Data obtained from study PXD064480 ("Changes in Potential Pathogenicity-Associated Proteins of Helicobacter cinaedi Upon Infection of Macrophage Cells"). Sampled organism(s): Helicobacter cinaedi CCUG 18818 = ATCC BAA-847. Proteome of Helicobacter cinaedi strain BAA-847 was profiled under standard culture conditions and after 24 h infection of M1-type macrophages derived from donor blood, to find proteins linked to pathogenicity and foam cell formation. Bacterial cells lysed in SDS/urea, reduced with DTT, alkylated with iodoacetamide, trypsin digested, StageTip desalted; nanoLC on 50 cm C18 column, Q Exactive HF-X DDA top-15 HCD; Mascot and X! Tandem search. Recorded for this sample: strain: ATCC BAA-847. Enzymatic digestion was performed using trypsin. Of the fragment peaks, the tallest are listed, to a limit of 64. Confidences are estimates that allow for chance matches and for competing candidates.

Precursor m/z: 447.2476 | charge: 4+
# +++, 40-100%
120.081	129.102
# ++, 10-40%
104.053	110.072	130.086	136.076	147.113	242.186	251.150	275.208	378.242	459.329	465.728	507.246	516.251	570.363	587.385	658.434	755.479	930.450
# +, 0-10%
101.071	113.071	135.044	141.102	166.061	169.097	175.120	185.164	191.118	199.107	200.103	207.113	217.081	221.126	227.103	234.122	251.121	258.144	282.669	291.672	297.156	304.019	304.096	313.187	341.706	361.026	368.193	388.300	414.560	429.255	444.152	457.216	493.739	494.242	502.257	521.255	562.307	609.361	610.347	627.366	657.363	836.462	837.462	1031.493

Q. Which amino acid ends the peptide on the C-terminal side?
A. Lysine [K].

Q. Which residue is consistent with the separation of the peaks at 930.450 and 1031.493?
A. The distance between the peaks is 101.043, which fits the residue mass of threonine (T), 101.048.

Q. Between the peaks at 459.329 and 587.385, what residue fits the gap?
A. Gap of 128.056 observed, consistent with residue mass 128.059 for glutamine (Q).

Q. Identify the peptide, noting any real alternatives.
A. KLHTFMGDTPAQALKK
Est. probability: 0.99
Other candidates: nothing close

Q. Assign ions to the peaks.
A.
m/z 147.113: y1
m/z 275.208: y2
m/z 459.329: y4
m/z 587.385: y5
m/z 755.479: y7
m/z 378.242: y7++
m/z 242.186: b2
m/z 627.366: b5
m/z 930.450: b8
m/z 465.728: b8++
m/z 1031.493: b9
m/z 516.251: b9++
m/z 129.102: y1-H2O
m/z 130.086: y1-NH3
m/z 570.363: y5-NH3
m/z 457.216: b8-NH3++
m/z 507.246: b9-H2O++
m/z 141.102: internal-PA-CO
m/z 169.097: internal-PA
m/z 199.107: internal-TP
m/z 200.103: internal-AQ
m/z 217.081: internal-DT
m/z 251.150: internal-LH
m/z 297.156: internal-PAQ
m/z 304.096: internal-MGD
m/z 313.187: internal-QAL
m/z 368.193: internal-PAQA
m/z 101.071: Imm-Q
m/z 104.053: Imm-M
m/z 110.072: Imm-H
m/z 120.081: Imm-F

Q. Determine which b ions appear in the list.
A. b2, b5, b8 and b9.

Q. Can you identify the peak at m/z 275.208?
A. m/z 275.208 is labelled y2, which refers to the last 2 residues (KK), charge 1+.